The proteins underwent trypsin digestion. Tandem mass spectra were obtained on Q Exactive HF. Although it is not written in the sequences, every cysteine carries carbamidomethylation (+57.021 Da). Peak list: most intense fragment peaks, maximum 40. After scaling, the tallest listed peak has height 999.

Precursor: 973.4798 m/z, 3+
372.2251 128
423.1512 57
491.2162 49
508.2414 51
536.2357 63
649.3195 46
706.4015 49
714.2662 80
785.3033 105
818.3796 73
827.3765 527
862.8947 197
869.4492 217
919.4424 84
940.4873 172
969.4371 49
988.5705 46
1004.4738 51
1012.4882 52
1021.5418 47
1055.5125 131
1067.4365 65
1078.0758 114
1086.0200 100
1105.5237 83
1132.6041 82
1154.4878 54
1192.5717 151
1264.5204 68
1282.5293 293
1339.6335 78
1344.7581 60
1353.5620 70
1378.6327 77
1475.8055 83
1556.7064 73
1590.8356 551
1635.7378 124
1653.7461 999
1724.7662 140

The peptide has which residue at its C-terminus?
That is lysine (K).

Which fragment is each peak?
y3 at 372.2251; b4 at 423.1512; a5 at 508.2414; b5 at 536.2357; b6 at 649.3195; internal PGCFHD at 714.2662; y15²⁺ at 827.3765; y16²⁺ at 862.8947; y8 at 869.4492; y17²⁺ at 919.4424; y9 at 940.4873; y19²⁺ at 1012.4882; y10 at 1055.5125; y20²⁺ at 1086.0200; y11 at 1192.5717; y12 at 1339.6335; y14 at 1556.7064; y15-H2O at 1635.7378; y15 at 1653.7461

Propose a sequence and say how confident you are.
YSGDLIVFSVLAPGCFHDAPNASQPQK - 99%

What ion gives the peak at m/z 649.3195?
Assignment for m/z 649.3195: b6, i.e. the first 6 residues (YSGDLI), charge 1+.